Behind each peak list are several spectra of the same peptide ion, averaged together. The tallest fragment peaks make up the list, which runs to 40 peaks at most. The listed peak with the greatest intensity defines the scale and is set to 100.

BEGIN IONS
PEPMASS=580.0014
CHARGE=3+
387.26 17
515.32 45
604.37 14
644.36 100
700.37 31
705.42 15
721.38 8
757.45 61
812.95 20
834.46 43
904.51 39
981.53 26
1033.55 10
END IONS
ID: LPKPPATEFLEQVLR (prob. 0.99)
Explained intensity: 98%
Protein: Acetolactate synthase 2, chloroplastic (ALS2, Q41769)
Residues: 248-262
Taxon: Zea mays
What each peak is:
y5: 644.36
y6: 757.45
y4: 515.32
b8: 834.46
y7: 904.51
y12 2+: 700.37
b9: 981.53
y14 2+: 812.95
y3: 387.26
b7: 705.42
b6: 604.37
y8: 1033.55

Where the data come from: The analysed material came from Zea mays. Dissociation method: CID.